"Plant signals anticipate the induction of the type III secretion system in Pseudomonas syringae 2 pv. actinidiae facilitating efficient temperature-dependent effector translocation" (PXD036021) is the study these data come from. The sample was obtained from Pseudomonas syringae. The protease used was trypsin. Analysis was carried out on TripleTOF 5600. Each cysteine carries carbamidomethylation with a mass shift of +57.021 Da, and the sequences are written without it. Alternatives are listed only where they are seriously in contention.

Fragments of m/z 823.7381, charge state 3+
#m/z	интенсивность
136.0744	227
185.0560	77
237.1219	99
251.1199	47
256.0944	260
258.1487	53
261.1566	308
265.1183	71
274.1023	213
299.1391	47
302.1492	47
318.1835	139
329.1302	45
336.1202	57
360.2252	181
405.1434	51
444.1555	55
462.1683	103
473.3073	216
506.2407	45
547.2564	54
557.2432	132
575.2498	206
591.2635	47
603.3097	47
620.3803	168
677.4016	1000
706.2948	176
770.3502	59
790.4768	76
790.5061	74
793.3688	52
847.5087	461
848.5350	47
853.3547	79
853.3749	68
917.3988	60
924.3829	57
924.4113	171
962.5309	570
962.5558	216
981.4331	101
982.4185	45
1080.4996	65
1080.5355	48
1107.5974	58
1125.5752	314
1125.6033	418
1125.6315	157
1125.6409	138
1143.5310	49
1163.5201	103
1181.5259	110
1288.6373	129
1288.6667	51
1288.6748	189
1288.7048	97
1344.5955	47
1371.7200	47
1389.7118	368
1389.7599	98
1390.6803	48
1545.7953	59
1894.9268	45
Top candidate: DSAMGLMFAGVTYYDGIGFLVNK (99%)
Modified residues: none
Molecular formula: C113H169N25O33S2
Error: +6.8 ppm
Explained intensity: 73%
Backbone bonds with an ion: 19 of 22
Species: Pseudomonas syringae
Measured neutral mass: 2468.192 Da
Peak assignments: 136.0744 Y immonium | 185.0560 b2-H2O+ | 237.1219 int TY-CO | 256.0944 b3-H2O+ | 261.1566 y2+ | 265.1183 int TY | 274.1023 b3+ | 318.1835 int IGF | 336.1202 int YDG | 360.2252 y3+ | 405.1434 b4+ | 444.1555 b5-H2O+ | 462.1683 b5+ | 473.3073 y4+ | 547.2564 a6+ | 557.2432 b6-H2O+ | 575.2498 b6+ | 620.3803 y5+ | 677.4016 y6+ | 706.2948 b7+ | 790.4768 y7+ | 847.5087 y8+ | 853.3547 b8+ | 924.3829 b9+ | 962.5309 y9+ | 981.4331 b10+ | 1080.4996 b11+ | 1107.5974 y10-H2O+ | 1125.6033 y10+ | 1163.5201 b12-H2O+ | 1181.5259 b12+ | 1288.6667 y11+ | 1344.5955 b13+ | 1371.7200 y12-H2O+ | 1389.7118 y12+ | 1545.7953 y14+ | 1894.9268 y17+